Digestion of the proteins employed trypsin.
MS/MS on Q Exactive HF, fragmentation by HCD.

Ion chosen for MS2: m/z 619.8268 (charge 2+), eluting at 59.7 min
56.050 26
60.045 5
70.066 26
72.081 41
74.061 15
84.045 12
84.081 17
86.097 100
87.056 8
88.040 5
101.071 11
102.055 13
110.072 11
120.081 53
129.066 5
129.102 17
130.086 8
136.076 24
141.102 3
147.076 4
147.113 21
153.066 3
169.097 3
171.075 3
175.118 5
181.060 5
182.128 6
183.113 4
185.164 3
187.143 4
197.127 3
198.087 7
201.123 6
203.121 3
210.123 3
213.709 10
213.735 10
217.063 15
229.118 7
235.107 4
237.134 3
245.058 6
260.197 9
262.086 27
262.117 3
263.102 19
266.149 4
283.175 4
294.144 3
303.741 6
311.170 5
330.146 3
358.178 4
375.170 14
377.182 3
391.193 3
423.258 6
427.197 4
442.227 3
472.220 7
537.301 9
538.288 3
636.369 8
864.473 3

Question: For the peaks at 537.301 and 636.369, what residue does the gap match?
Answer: Here the gap is 99.068, a match for valine (V) with its residue mass of 99.068.

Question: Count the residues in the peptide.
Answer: Its length is 10 residues.

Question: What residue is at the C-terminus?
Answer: Lysine (K)

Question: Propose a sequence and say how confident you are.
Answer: M(+15.99)NIDIVNYLK
Conf.: near certain, 99%

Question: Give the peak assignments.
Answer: 86.097: Imm-L/I, 72.081: Imm-V, 262.086: b2, 136.076: Imm-Y, 147.113: y1, 129.102: y1-H2O, 84.081: Imm-K-NH3, 375.170: b3, 260.197: y2, 537.301: y4, 636.369: y5, 87.056: Imm-N, 130.086: y1-NH3, 198.087: b2-CH4SO, 229.118: internal ID, 245.058: b2-NH3, 423.258: y3, 201.123: internal ID-CO, 311.170: b3-CH4SO, 88.040: Imm-D, 377.182: internal VNY, 442.227: internal DIVN, 864.473: y7

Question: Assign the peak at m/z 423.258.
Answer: The peak at m/z 423.258 is assigned to y3, which represents the last 3 residues (YLK), charge 1+.